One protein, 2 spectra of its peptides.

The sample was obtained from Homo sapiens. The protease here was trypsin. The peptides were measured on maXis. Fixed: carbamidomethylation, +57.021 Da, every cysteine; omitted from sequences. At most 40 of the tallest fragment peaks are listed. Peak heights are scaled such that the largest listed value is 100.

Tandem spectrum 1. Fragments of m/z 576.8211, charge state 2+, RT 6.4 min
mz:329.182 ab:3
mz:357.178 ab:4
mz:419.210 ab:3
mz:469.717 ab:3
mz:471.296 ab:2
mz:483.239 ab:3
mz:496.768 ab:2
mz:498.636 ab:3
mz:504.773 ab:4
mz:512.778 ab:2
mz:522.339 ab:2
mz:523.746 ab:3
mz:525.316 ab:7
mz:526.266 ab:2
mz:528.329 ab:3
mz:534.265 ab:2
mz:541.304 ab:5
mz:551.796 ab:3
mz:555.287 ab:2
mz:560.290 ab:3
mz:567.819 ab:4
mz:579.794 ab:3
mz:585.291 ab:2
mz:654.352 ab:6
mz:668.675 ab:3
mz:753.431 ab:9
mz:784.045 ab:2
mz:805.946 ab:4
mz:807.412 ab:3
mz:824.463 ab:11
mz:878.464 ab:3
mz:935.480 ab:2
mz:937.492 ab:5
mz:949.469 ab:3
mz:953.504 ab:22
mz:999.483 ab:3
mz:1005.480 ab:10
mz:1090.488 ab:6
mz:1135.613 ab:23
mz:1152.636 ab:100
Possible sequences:
1) AKEAVEHLQK	99%
Ions assigned: 1152.636 is precursor, 953.504 is y8, 824.463 is y7, 753.431 is y6, 525.316 is y4, 654.352 is y5, 541.304 is y9++, 567.819 is precursor-H2O++, 878.464 is b8, 329.182 is b3

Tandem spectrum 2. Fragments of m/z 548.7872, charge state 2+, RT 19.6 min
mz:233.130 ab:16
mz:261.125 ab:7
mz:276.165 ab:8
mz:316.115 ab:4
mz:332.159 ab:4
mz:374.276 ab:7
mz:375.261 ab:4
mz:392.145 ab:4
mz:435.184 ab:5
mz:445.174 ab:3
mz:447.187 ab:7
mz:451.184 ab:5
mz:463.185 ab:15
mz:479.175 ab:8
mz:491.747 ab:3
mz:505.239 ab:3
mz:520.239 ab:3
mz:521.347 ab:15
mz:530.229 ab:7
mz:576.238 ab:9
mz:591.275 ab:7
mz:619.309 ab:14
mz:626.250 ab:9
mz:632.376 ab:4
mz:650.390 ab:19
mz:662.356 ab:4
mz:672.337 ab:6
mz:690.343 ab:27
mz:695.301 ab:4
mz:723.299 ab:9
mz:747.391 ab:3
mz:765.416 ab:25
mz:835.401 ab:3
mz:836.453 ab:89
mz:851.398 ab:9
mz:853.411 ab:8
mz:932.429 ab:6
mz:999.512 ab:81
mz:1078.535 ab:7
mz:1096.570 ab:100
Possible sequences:
1) PYADEFKVK	99%
Ions assigned: 1096.570 is precursor, 836.453 is y7, 999.512 is y8, 765.416 is y6, 650.390 is y5, 233.130 is a2, 521.347 is y4, 463.185 is ADEF internal, 723.299 is b6, 576.238 is b5, 851.398 is b7, 479.175 is YADE internal, 374.276 is y3, 447.187 is b4, 261.125 is b2, 632.376 is y5-H2O, 392.145 is DEF internal, 695.301 is a6, 332.159 is b3, 316.115 is ADE internal, 520.239 is DEFK internal, 491.747 is y8-NH3++, 747.391 is y6-H2O

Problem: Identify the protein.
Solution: Apolipoprotein A-IV (APOA4, P06727).

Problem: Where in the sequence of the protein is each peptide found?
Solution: AKEAVEHLQK (42-51), PYADEFKVK (203-211).

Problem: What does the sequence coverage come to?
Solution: They cover 5% of the protein, 19 of its 396 residues.